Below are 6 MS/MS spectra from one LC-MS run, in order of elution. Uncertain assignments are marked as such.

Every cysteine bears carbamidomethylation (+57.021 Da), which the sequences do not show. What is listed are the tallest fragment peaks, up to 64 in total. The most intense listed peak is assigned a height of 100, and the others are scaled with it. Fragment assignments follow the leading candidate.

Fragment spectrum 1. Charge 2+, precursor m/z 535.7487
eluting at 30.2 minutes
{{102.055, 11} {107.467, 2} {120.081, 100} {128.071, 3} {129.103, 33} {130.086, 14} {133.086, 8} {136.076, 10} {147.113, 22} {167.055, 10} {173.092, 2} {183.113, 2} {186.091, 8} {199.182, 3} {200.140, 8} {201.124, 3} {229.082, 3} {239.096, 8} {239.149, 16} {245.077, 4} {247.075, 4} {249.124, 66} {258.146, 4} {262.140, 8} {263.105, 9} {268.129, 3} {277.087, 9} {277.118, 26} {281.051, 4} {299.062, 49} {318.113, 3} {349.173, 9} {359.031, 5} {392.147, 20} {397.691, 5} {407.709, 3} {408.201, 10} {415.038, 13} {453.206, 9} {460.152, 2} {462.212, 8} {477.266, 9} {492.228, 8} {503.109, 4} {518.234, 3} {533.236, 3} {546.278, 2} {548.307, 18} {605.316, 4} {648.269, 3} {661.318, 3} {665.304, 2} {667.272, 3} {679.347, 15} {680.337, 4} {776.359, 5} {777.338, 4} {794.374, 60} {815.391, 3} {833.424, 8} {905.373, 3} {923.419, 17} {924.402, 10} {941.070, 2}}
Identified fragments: {"imm. F": 120.081, "a2": 249.124, "y7": 794.374, "y1-18": 129.103, "b2": 277.118, "y1": 147.113, "b3": 392.147, "y5": 548.307, "y8": 923.419, "y6": 679.347, "y1-17": 130.086, "imm. E": 102.055, "y8-18^2": 453.206, "y4": 477.266, "y3": 349.173, "y8^2": 462.212, "y2": 262.140, "int(AK)": 200.140, "y7-18": 776.359, "y7^2": 397.691, "int(DM)": 247.075, "int(ED)": 245.077, "int(DMA)": 318.113}
Candidate peptides: {"FEDMAKSDK": "99%"}
Chemical formula: C45H71N11O17S
Bonds covered: 8 of 8
Neutral mass: 1069.483 Da

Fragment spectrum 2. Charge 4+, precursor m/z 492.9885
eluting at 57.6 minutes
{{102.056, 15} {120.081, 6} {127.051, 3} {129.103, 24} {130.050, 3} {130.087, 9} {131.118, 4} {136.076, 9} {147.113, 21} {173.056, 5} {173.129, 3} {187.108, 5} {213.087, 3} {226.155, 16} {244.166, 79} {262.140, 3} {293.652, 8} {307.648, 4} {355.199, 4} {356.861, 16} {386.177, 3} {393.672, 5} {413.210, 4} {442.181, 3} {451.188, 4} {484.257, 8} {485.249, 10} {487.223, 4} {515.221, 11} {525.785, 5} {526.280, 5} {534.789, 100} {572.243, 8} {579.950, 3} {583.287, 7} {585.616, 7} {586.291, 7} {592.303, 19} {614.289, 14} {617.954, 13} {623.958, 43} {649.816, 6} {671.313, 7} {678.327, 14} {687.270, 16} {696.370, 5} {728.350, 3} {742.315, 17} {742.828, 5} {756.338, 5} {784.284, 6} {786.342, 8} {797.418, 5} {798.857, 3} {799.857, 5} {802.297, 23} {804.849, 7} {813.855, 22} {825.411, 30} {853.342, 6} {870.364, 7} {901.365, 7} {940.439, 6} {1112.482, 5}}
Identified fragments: {"y9^2": 534.789, "y2": 244.166, "y17^3": 623.958, "y1-18": 129.103, "y1": 147.113, "y10^2": 592.303, "y2-18": 226.155, "y9^3": 356.861, "imm. E": 102.056, "y12^2": 678.327, "b6": 614.289, "b5": 485.249, "y1-17": 130.087, "b8": 786.342, "y16^3": 585.616, "a6": 586.291, "b7": 671.313, "int(PAREE)": 583.287, "b9": 901.365, "y11^2": 649.816, "int(GD)": 173.056, "b8^2": 393.672, "y3^2": 187.108, "int(PAREEL)": 696.370, "y9-18^2": 525.785, "y9-17^2": 526.280, "y3-18": 355.199, "b9^2": 451.188, "b6^2": 307.648, "b9-18^2": 442.181, "int(DRGG)": 386.177, "int(DP)": 213.087}
Candidate peptides: {"VDRGGEGDDPAREELEPK": "99%"}
Chemical formula: C80H129N25O33
Bonds covered: 10 of 17
Neutral mass: 1967.925 Da

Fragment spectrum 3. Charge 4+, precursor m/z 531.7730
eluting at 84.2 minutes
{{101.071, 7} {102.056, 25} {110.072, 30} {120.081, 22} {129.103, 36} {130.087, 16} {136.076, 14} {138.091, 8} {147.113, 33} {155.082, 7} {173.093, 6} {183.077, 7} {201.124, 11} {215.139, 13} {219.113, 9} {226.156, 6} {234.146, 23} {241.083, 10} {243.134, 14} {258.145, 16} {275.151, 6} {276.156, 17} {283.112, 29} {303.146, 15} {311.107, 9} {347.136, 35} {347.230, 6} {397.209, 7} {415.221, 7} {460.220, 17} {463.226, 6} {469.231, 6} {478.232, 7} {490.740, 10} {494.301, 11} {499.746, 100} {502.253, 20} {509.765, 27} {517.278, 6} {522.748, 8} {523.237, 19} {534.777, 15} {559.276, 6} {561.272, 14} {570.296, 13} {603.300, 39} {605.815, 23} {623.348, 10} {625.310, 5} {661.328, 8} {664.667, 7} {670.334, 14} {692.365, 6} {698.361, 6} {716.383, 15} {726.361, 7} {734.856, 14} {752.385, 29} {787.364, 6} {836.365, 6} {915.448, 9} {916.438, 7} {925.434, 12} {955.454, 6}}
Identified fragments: {"y1-18": 129.103, "y1": 147.113, "imm. H": 110.072, "imm. E": 102.056, "y10^2": 605.815, "y2": 276.156, "y2-18": 258.145, "y1-17": 130.087, "y8^2": 534.777, "y11^2": 670.334, "y12^2": 734.856, "b2": 243.134, "a2": 215.139, "y9^2": 570.296, "y11-18^2": 661.328, "b4": 415.221, "y7^2": 478.232, "b4-18": 397.209, "imm. Q": 101.071, "b16-17^2": 916.438, "y7": 955.454, "y5": 698.361, "y7-18^2": 469.231}
Candidate peptides: {"LEATLQEEAAIQQ[+0.9840]EHREK": "50%", "LEATLQEEAAIQ[+0.9840]QEHREK": "50%"}
The doubt is over which residue is modified.
Neutral mass: 2123.063 Da

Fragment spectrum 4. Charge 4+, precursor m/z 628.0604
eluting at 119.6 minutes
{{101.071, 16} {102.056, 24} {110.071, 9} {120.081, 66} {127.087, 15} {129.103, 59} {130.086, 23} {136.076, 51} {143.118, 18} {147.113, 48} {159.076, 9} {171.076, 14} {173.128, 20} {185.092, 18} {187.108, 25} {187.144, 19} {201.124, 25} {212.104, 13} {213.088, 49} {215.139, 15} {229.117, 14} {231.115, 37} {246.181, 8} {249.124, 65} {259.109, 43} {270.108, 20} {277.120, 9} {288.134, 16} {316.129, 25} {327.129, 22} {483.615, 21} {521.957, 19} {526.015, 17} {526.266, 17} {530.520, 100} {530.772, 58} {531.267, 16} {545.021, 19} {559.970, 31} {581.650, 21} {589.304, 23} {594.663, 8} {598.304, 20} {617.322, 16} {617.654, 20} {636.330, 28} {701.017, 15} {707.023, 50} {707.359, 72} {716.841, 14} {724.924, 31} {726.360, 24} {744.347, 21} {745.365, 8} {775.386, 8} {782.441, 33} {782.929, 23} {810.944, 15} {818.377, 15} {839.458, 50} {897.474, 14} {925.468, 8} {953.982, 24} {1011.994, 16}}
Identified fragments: {"y21^3 iso1": 707.359, "imm. F": 120.081, "a2": 249.124, "y1-18": 129.103, "y21^3": 707.023, "y16^2": 839.458, "y1": 147.113, "b2-18": 259.109, "y14^2": 782.441, "y16^3": 559.970, "y13^2": 724.924, "y19^3": 636.330, "b3-18": 316.129, "y19^2": 953.982, "a1": 102.056, "y1-17": 130.086, "int(GGPD)": 327.129, "y13^3": 483.615, "int(GPD)": 270.108, "y17^3": 598.304, "y14^3": 521.957, "y5": 617.322, "imm. Q": 101.071, "y15^2": 810.944, "int(GGP)": 212.104, "imm. H": 110.071, "b2": 277.120, "y2": 246.181, "y18^2": 925.468}
Candidate peptides: {"EFGGPDGGDGGN[+0.9840]GGHVILRVDQQVK": "99%"}
Chemical formula: C106H165N33O38
Bonds covered: 12 of 24
Neutral mass: 2508.212 Da

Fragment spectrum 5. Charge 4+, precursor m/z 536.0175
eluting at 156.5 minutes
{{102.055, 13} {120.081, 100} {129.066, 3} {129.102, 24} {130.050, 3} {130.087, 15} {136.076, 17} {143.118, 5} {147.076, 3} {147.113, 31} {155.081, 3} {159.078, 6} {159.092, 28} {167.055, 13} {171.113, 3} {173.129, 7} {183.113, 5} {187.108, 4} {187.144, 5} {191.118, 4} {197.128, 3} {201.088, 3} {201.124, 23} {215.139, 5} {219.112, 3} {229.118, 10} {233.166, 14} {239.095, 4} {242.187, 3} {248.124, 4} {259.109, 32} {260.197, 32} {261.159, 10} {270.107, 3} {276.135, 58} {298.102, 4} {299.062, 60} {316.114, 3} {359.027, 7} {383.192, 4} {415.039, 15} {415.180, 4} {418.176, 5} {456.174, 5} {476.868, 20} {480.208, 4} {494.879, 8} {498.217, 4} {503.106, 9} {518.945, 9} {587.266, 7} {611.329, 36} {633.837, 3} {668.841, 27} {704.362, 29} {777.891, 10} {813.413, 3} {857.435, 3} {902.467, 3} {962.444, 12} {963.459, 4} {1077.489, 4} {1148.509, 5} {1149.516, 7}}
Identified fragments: {"imm. F": 120.081, "y10^2": 611.329, "y2": 260.197, "y1": 147.113, "y12^2": 704.362, "y11^2": 668.841, "y1-18": 129.102, "int(IS)": 201.124, "imm. Y": 136.076, "y1-17": 130.087, "a1": 102.055, "int(DI)": 229.118, "y13^2": 777.891, "int(IS-28)": 173.129, "b6": 587.266, "int(SA)": 159.078, "int(IS-18)": 183.113, "int(AF-28)": 191.118, "b3-18": 298.102, "b5-18": 498.217, "b2": 201.088, "int(AF)": 219.112, "b3": 316.114, "y14^2": 813.413, "y2-18": 242.187}
Candidate peptides: {"EADISAFADYRPTEVTDLK": "99%"}
Chemical formula: C94H145N23O34
Bonds covered: 9 of 18
Neutral mass: 2140.041 Da

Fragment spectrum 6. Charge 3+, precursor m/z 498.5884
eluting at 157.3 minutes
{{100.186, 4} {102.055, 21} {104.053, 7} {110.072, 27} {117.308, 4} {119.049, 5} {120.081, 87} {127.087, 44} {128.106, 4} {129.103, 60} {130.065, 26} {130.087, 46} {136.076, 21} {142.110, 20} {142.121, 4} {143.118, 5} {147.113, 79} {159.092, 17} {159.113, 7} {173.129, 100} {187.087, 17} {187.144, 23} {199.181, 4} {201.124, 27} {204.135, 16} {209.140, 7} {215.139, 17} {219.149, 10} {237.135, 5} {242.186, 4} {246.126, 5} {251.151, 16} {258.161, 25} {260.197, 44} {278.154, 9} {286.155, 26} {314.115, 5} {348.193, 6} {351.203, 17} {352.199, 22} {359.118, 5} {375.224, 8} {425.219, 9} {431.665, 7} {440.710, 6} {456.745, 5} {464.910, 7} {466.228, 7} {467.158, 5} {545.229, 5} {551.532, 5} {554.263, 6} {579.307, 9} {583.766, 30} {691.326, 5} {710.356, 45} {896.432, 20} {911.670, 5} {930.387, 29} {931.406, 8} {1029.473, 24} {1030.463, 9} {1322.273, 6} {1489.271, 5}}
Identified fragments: {"imm. F": 120.081, "y1": 147.113, "y1-18": 129.103, "y1-17": 130.087, "y6": 710.356, "imm. E": 102.055, "y7": 896.432, "imm. W": 159.092, "y3": 351.203, "y2": 204.135, "y5": 579.307, "y4": 466.228, "imm. M": 104.053}
Candidate peptides: {"[+42.0106]-EQAKVWMIDFGK": "99%"}
Chemical formula: C69H104N16O19S
Bonds covered: 7 of 11
Neutral mass: 1492.743 Da

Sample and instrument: The sample was prepared from Homo sapiens. Sample conditions: material: colorectal tissue, microdissected cells (FFPE); clinical group: cancer. Enzymatic digestion was performed using trypsin. Method used for fragmentation: HCD.